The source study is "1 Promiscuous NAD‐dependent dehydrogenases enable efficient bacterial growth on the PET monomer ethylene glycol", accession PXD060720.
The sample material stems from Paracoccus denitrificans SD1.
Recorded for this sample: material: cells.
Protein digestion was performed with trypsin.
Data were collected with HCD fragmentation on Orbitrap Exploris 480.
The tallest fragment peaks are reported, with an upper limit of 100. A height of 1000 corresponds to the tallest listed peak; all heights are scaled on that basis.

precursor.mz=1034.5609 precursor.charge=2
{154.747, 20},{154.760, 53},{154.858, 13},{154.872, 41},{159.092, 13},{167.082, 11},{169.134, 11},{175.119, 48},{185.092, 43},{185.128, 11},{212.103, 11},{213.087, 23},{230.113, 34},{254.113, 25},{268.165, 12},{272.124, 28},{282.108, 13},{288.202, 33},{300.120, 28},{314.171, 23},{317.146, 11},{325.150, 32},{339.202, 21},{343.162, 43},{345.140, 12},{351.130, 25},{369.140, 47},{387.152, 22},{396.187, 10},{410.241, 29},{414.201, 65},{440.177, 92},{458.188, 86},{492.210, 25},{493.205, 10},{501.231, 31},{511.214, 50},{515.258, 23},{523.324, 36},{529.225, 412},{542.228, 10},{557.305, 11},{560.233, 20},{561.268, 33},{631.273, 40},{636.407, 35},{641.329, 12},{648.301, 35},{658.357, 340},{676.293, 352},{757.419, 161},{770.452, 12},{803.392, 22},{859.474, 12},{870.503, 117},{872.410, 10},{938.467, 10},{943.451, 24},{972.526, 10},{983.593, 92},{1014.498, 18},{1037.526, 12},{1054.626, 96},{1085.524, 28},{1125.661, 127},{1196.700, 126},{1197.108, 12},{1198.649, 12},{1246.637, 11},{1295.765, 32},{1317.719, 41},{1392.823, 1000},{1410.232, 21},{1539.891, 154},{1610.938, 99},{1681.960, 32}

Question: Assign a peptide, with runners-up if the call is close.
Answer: {"DPSSAAFPVAAALIVPGSEIR": 0.99}

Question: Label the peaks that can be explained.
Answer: 175.119 = y1; 185.092 = a2; 185.128 = int(AL); 212.103 = int(SAA-H2O); 213.087 = b2; 230.113 = int(SAA); 268.165 = int(PVA); 272.124 = a3; 282.108 = b3-H2O; 288.202 = y2; 300.120 = b3; 317.146 = int(SSAA); 339.202 = int(PVAA); 343.162 = int(PSSA); 369.140 = b4-H2O; 387.152 = b4; 410.241 = int(PVAAA); 414.201 = int(PSSAA); 440.177 = b5-H2O; 458.188 = b5; 501.231 = a6; 511.214 = b6-H2O; 523.324 = int(PVAAAL); 529.225 = b6; 561.268 = int(PSSAAF); 641.329 = y6-NH3; 648.301 = a7; 658.357 = y6; 676.293 = b7; 757.419 = y7; 770.452 = y15^2; 870.503 = y8; 872.410 = b9; 943.451 = b10; 983.593 = y9; 1014.498 = b11; 1054.626 = y10; 1085.524 = b12; 1125.661 = y11; 1196.700 = y12; 1295.765 = y13; 1392.823 = y14; 1539.891 = y15; 1610.938 = y16; 1681.960 = y17

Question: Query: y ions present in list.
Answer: y1, y2, y6, y7, y8, y9, y10, y11, y12, y13, y14, y15, y16 and y17.

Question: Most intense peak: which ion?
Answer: m/z 1392.823: y14, the last 14 residues (PVAAALIVPGSEIR), charge 1+.

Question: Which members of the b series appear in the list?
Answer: b2, b3, b4, b5, b6, b7, b9, b10, b11 and b12.